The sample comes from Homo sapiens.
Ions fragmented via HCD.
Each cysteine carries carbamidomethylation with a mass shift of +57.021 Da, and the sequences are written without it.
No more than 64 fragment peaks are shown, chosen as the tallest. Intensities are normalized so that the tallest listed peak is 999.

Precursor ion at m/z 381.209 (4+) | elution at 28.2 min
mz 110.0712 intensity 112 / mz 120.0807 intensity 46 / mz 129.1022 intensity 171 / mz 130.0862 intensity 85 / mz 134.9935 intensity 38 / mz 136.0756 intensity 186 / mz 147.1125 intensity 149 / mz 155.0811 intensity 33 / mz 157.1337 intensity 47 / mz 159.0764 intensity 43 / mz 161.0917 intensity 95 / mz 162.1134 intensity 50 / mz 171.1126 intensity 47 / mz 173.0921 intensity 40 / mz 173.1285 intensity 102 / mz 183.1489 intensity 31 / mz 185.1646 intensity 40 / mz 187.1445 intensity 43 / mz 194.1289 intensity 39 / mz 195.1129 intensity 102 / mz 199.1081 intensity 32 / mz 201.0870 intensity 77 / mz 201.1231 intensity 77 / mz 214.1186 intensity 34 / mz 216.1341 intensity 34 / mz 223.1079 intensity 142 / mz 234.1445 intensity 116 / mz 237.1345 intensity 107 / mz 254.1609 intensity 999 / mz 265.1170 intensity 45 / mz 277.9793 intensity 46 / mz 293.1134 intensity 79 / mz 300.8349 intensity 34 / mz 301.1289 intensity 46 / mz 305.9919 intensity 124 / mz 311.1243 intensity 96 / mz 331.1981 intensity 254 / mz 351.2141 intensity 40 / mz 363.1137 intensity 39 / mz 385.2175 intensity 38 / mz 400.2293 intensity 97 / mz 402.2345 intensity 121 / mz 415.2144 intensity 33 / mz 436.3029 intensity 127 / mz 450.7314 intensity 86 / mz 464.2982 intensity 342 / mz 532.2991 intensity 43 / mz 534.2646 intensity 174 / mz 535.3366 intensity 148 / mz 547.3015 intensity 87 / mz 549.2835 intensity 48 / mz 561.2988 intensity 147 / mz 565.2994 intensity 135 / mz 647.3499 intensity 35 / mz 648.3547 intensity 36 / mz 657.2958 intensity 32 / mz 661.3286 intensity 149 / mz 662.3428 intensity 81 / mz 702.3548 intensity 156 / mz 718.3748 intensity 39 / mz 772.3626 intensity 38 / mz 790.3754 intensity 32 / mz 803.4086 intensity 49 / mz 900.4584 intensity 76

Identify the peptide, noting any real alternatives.
RPPLASPTHYAPSK - 99%

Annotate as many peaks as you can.
147.1125: y1
234.1445: y2
331.1981: y3
402.2345: y4
565.2994: y5
702.3548: y6
803.4086: y7
900.4584: y8
450.7314: y8++
254.1609: b2
351.2141: b3
464.2982: b4
535.3366: b5
129.1022: y1-H2O
130.0862: y1-NH3
216.1341: y2-H2O
237.1345: b2-NH3
436.3029: a4
159.0764: int AS
171.1126: int PT-CO
195.1129: int PP
199.1081: int PT
301.1289: int HY
110.0712: H immonium
136.0756: Y immonium

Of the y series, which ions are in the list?
y1, y2, y3, y4, y5, y6, y7 and y8.

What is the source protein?
5'-AMP-activated protein kinase subunit gamma-2 (PRKAG2, Q9UGJ0), residues 214 to 227.

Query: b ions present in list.
b2, b3, b4 and b5.